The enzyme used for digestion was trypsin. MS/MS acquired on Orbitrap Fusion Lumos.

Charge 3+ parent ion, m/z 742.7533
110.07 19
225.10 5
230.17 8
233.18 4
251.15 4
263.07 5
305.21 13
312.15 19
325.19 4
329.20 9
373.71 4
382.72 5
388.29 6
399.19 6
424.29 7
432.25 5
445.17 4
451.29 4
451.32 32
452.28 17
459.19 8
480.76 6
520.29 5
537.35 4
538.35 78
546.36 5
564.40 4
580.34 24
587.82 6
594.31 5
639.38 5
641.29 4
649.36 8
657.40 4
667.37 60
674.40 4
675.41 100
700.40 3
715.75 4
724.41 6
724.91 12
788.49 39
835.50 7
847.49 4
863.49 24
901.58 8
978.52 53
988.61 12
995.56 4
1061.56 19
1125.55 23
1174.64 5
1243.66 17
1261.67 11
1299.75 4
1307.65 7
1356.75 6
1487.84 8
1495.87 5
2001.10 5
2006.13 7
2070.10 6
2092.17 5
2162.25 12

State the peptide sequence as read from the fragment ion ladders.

The precursor has m/z 742.7533 and charge 3+, which gives a neutral mass of 2225.238 Da.

y series, read from the C-terminus, beginning at water plus a proton (19.018):
y1 451.32: +432.30 = K(+304.21)
y2 538.35: +87.03 = S
y3 675.41: +137.06 = H
y4 788.49: +113.08 = L/I
y5 901.58: +113.09 = L/I
y6 988.61: +87.03 = S
From the final y ion to the full peptide (MH+): 1237.64 = a gap of unknown composition

b ladder, starting at 1.007 for a proton, read from the N-terminus:
b1 452.28: +451.27 = F with the terminal +304.21
b2 580.34: +128.06 = Q
b3 667.37: +87.03 = S
b5 863.49: +196.12 = possibly P + V (order not shown)
b6 978.52: +115.03 = D
b7 1125.55: +147.03 = M(+15.99)

Joining the ladders at b 1125.55 and y 988.61: 113.09 = L/I

What the steps support is (+304.21)-FQS{196.12}DM(+15.99)LSLLHSK(+304.21); they leave the rest open. L = Leu or Ile.

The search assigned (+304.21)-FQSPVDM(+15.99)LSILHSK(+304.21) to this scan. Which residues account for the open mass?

196.12 = PV (calculated 196.121)
Calculated mass 2225.238 Da; observed 2225.238 Da.

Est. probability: 99%
Peaks accounted for:
110.07	immonium H
225.10	internal HS
251.15	internal LH
263.07	internal DM(+15.99)
305.21	intact tag
312.15	internal PVD
329.20	y3-H2O++
399.19	internal SPVD
424.29	a1+
451.29	y5++
451.32	y1+
452.28	b1+
459.19	internal PVDM(+15.99)
538.35	y2+
580.34	b2+
639.38	a3+
649.36	b3-H2O+
657.40	y3-H2O+
667.37	b3+
675.41	y3+
788.49	y4+
835.50	a5+
863.49	b5+
901.58	y5+
978.52	b6+
988.61	y6+
1061.56	b7-CH4SO+
1125.55	b7+
1174.64	b8-CH4SO+
1261.67	b9-CH4SO+
1307.65	b9-H2O+
1487.84	b11-CH4SO+